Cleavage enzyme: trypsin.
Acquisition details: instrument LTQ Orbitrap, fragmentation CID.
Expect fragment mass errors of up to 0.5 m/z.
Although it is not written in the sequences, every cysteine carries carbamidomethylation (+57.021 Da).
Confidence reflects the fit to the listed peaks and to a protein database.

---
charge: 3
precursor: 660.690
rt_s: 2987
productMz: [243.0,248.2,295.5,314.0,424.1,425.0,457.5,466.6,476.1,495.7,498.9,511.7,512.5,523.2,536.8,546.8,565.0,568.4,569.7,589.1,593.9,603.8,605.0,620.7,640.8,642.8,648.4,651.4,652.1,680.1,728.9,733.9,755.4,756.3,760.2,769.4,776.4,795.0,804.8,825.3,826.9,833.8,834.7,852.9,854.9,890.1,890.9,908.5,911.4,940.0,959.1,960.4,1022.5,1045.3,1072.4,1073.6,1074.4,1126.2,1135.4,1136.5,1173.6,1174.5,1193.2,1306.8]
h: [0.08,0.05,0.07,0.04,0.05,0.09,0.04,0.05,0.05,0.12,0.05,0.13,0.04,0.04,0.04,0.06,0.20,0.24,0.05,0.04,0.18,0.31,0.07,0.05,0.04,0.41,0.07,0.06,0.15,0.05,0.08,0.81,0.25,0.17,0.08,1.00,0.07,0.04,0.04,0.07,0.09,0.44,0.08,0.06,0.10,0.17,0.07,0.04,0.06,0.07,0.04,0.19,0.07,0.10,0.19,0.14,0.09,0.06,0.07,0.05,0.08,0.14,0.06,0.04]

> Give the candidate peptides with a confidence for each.
EALEAFLAIGERDGFITK (confident, 99%)

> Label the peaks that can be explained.
248.2 -> y2 | 1022.5 -> y9 | 511.7 -> y9++ | 568.4 -> y10++ | 603.8 -> y11++ | 733.9 -> y13++ | 769.4 -> y14++ | 833.8 -> y15++

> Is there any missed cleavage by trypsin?
1, after R12.

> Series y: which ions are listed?
y2, y9, y10, y11, y13, y14 and y15.

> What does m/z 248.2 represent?
m/z 248.2: y2, the last 2 residues (TK), charge 1+.